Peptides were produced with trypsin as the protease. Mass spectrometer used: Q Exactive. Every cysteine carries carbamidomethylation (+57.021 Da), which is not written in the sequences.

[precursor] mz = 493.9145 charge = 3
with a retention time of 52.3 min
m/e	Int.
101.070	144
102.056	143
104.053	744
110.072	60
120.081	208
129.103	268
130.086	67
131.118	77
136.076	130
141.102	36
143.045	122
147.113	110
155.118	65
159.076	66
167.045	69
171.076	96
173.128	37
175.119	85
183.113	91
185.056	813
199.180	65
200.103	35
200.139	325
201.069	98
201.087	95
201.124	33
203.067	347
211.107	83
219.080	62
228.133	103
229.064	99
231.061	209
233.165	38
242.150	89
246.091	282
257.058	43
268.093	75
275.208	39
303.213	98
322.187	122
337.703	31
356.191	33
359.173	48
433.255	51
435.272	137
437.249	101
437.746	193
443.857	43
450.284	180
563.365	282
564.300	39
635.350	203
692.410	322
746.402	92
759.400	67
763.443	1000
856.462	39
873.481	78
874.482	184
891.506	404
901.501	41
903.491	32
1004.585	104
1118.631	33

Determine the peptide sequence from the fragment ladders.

The precursor ion (m/z 493.9145, charge 3+) has a neutral mass of 1478.722 Da.

The y series is read from the C-terminus and starts from water plus a proton (19.018):
y1 147.113: +128.095 = K
y2 303.213: +156.100 = R
y3 450.284: +147.071 = F
y4 563.365: +113.081 = L/I
y5 692.410: +129.045 = E
y6 763.443: +71.033 = A
y7 891.506: +128.063 = Q
y8 1004.585: +113.079 = L/I
y9 1118.631: +114.046 = N
From the last y ion up to MH+: 361.10 = residues not identified by this step

These singly charged ions give only part of the sequence: <361.10>NLQAELFRK. Any L could be I.

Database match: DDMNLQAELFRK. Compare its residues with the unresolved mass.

361.10 Da is DDM, whose residues add up to 361.094.
Calculated mass 1478.719 Da; observed 1478.722 Da.

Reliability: very high, 99%
Peak labels: y1 147.113; y2 303.213; y3 450.284; y4 563.365; y5 692.410; y6 763.443; y7 891.506; y8 1004.585; y9 1118.631; b2 231.061; y1-H2O 129.103; y1-NH3 130.086; y3-NH3 433.255; y5-H2O²⁺ 337.703; y7-NH3 874.482; y7-H2O²⁺ 437.249; y7-NH3²⁺ 437.746; a2 203.067; internal QA 200.103; internal NL-CO 200.139; internal AE 201.087; internal NL 228.133; internal LQ 242.150; internal MN 246.091; internal NLQ 356.191; internal MNL 359.173; Imm-Q 101.070; Imm-E 102.056; Imm-M 104.053; Imm-F 120.081